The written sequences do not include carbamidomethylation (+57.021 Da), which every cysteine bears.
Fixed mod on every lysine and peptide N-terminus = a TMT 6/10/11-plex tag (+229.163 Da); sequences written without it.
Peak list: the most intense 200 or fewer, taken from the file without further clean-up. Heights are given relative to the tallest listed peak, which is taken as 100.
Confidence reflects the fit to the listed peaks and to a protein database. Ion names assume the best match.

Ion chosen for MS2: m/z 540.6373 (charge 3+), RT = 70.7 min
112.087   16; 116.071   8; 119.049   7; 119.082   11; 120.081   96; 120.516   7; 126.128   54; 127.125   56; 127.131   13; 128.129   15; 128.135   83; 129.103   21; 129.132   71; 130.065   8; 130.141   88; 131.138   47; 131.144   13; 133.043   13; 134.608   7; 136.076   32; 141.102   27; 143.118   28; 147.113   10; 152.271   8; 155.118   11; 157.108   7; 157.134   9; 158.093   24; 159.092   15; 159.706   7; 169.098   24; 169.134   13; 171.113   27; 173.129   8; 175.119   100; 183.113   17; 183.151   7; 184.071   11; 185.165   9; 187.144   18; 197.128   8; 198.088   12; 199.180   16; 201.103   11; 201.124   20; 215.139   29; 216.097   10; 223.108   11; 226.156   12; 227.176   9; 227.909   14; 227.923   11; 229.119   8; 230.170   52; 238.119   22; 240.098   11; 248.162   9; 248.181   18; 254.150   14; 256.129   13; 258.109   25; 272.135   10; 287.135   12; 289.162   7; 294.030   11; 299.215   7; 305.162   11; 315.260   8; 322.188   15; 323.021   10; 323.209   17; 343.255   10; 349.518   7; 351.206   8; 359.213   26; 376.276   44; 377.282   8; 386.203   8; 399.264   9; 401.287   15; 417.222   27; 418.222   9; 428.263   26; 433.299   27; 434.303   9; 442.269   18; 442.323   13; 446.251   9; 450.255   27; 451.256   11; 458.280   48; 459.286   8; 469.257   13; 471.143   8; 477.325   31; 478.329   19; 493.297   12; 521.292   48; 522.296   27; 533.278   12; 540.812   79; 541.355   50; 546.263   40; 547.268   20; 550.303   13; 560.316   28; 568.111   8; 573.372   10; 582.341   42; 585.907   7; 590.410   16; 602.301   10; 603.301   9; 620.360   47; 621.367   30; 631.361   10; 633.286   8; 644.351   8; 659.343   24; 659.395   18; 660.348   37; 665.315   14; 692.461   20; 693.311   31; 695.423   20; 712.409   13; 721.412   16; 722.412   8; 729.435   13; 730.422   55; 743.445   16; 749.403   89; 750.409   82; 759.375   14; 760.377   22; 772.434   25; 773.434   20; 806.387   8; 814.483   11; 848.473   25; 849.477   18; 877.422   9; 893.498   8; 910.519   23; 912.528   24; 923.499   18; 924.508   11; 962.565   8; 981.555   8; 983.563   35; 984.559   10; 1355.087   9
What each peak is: 175.119 = y(1) | 289.162 = y(2) | 417.222 = y(3) | 546.263 = y(4) | 659.343 = y(5) | 772.434 = y(6) | 550.303 = y(9)²⁺ | 450.255 = b(2) | 521.292 = b(3) | 620.360 = b(4) | 749.403 = b(5) | 848.473 = b(6) | 157.108 = y(1)-H2O | 158.093 = y(1)-NH3 | 272.135 = y(2)-NH3 | 493.297 = a(3) | 721.412 = a(5) | 112.087 = imm(R-NH3) | 136.076 = imm(Y) | 230.170 = intact tag | 126.128 = reporter | 127.125 = reporter | 127.131 = reporter | 128.129 = reporter | 128.135 = reporter | 129.132 = reporter | 130.141 = reporter | 131.138 = reporter | 131.144 = reporter | 418.222 = y(3) isotope | 451.256 = b(2) isotope | 522.296 = b(3) isotope | 547.268 = y(4) isotope | 621.367 = b(4) isotope | 722.412 = a(5) isotope | 750.409 = b(5) isotope | 773.434 = y(6) isotope | 849.477 = b(6) isotope
Candidate: GYAVEVLLEQNR (0.99)
Modified residues: only the fixed ones
Molecular formula: C69[13C]4H119N18[15N]O22
Calculated monoisotopic mass: 1618.8882 Da
Bonds covered: 10 of 11
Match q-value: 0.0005
Protein: Constitutive coactivator of peroxisome proliferator-activated receptor gamma (FAM120B, Q96EK7)
Measured neutral mass: 1618.890 Da
Order not shown by the fragments: G1-Y2

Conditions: The origin of the sample is Homo sapiens. The digest was prepared with trypsin. The data were collected using HCD fragmentation.